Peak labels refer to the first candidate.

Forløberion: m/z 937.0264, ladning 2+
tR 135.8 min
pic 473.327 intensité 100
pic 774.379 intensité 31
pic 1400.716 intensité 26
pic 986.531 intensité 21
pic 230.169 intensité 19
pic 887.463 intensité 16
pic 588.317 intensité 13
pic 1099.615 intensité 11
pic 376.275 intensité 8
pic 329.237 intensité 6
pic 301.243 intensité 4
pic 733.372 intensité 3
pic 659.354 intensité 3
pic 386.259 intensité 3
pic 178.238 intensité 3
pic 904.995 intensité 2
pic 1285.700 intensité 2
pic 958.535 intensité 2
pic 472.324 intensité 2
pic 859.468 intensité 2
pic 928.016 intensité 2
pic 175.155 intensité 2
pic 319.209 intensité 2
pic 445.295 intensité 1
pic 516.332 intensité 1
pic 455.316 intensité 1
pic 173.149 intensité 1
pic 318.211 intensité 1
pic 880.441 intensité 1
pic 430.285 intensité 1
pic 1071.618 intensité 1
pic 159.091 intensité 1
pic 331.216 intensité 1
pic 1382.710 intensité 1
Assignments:
376.275: y1
473.327: y2
329.237: b1
386.259: b2
588.317: b4
659.354: b5
774.379: b6
887.463: b7
986.531: b8
1099.615: b9
1285.700: b10
1400.716: b11
455.316: y2-H2O
1382.710: b11-H2O
301.243: a1
445.295: a3
859.468: a7
958.535: a8
1071.618: a9
928.016: parent-H2O++
159.091: W immonium
230.169: cleaved tag
Peptide call: [+229.1629]-VGSDADIVIWDPK[+229.1629]
ID confidence: 0.99
Mods: a TMT 6/10/11-plex tag on the N-terminus and a TMT 6/10/11-plex tag on K13
Monoisotopic mass: 1872.0399 Da
Measured neutral mass: 1872.038 Da
Cleavage: one end was not made by the enzyme
Order taken from the database: S3-D4

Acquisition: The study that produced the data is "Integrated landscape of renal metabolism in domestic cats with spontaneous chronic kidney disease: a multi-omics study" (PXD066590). The sample material stems from Felis catus. Recorded for this sample: material: kidney cortex. The proteins were cleaved with trypsin. Measured on Orbitrap Fusion Lumos.